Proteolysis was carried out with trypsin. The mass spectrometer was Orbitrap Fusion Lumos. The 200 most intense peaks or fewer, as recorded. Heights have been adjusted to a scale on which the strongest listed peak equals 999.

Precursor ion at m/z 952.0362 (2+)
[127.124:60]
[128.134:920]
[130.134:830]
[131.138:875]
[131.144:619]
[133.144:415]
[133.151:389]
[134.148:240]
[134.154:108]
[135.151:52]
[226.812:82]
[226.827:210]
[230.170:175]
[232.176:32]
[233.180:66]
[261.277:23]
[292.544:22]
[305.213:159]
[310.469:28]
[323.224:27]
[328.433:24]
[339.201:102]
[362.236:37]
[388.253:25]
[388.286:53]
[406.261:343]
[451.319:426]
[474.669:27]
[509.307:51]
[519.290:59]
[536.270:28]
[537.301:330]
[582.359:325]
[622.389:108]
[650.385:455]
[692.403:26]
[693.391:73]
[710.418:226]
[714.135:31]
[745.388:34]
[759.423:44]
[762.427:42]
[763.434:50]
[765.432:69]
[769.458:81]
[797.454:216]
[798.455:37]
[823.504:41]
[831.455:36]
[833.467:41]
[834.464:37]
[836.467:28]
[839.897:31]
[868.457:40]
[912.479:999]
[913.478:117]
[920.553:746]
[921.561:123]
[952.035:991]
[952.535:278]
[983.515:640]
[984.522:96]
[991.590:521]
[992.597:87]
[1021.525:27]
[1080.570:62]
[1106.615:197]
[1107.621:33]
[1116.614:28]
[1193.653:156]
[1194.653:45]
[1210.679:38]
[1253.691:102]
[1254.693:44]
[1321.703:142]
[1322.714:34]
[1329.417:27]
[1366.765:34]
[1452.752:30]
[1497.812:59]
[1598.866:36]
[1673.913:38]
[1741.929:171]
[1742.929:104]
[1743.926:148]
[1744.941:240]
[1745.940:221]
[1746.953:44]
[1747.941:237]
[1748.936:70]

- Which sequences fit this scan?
  [TMTpro]-TMLFDAPLQMK[TMTpro] - 0.99

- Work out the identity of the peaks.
  127.124 reporter, 128.134 reporter, 130.134 reporter, 131.138 reporter, 131.144 reporter, 133.144 reporter, 133.151 reporter, 134.148 reporter, 134.154 reporter, 135.151 reporter, 305.213 tag ion, 339.201 int. PLQ, 406.261 b1, 451.319 y1, 509.307 a2, 519.290 b2-H2O, 537.301 b2, 582.359 y2, 622.389 a3, 650.385 b3, 692.403 y3-H2O, 693.391 y3-NH3, 710.418 y3, 769.458 a4, 797.454 b4, 798.455 b4 M+1, 823.504 y4, 912.479 b5, 913.478 b5 M+1, 920.553 y5, 921.561 y5 M+1, 952.035 precursor^2+, 952.535 precursor^2+ M+1, 983.515 b6, 984.522 b6 M+1, 991.590 y6, 992.597 y6 M+1, 1080.570 b7, 1106.615 y7, 1107.621 y7 M+1, 1193.653 b8, 1194.653 b8 M+1, 1253.691 y8, 1254.693 y8 M+1, 1321.703 b9, 1322.714 b9 M+1, 1366.765 y9, 1452.752 b10, 1497.812 y10